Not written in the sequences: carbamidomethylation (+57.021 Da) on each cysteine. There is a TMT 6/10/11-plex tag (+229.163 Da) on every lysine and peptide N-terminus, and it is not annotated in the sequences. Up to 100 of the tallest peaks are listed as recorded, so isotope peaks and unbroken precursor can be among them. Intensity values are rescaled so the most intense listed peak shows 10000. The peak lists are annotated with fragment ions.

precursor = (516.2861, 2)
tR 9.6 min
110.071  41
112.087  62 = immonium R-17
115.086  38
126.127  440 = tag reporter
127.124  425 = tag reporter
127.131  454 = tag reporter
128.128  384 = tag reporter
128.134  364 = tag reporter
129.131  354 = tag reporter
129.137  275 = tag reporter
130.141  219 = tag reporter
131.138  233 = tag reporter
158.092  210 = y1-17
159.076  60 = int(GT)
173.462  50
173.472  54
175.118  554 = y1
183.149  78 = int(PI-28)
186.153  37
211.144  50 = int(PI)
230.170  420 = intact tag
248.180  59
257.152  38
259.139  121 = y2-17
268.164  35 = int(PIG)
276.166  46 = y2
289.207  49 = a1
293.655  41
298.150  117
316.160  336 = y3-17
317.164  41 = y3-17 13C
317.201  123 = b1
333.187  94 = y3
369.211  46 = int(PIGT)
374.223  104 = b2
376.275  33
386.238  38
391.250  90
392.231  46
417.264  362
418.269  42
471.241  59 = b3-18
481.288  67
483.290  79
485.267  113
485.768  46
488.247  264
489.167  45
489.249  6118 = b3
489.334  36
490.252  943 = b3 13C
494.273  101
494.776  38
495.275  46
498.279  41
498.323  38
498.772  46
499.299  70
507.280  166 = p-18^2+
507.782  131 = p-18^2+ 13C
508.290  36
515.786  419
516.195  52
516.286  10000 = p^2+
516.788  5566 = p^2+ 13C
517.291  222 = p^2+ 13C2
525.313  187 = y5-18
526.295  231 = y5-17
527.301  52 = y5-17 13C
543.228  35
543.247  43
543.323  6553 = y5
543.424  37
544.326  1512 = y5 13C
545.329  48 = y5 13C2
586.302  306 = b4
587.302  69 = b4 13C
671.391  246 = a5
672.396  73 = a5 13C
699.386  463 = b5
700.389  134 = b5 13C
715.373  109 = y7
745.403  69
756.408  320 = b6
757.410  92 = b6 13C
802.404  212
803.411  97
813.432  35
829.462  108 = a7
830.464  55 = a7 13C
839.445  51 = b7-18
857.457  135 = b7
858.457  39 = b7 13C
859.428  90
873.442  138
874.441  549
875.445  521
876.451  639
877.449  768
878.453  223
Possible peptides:
  SGDPIGTR - 99%
Elemental formula: C40[13C]4H75N12[15N]O15
Monoisotopic mass: 1030.5610 Da
Intensity explained: 87%
Species: Chaetomium thermophilum
Observed mass: 1030.558 Da

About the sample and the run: The biological material was derived from Thermochaetoides thermophila. Sample details: strain: CGMCC 3.17990; material: mycelium; medium: CCM medium; time: 3 days growth; temperature: 30, 50 and 55 °C mixed in one TMT set; fraction: 11. Digestion: trypsin. The measurements used Q Exactive Plus as the mass spectrometer and HCD for fragmentation.